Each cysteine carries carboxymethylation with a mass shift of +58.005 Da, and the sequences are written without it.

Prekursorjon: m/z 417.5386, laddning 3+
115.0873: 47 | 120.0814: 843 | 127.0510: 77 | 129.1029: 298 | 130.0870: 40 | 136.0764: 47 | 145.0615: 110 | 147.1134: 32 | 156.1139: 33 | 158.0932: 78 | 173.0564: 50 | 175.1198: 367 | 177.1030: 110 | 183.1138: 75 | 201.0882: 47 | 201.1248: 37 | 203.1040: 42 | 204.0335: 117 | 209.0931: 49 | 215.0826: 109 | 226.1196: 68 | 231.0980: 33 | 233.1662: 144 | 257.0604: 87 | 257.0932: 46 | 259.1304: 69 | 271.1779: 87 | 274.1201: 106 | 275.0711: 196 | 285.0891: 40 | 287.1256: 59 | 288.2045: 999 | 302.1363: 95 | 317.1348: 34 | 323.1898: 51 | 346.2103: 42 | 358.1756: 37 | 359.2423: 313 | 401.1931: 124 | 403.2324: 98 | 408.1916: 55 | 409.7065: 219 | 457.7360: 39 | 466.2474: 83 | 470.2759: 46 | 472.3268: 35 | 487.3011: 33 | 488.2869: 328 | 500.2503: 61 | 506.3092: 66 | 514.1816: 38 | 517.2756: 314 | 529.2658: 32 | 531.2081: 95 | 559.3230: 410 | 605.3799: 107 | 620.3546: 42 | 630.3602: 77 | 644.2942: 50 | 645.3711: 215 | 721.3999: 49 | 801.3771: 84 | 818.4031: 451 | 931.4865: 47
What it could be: unassigned
Precursor neutral mass: 1249.594 Da

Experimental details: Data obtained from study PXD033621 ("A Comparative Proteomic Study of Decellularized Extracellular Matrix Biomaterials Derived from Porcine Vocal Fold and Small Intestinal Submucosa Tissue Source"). This sample is of Sus scrofa origin. Sample conditions: material: vocal fold; treatment: decellularized. For digestion, trypsin was used. Note that the instrument was Orbitrap Fusion.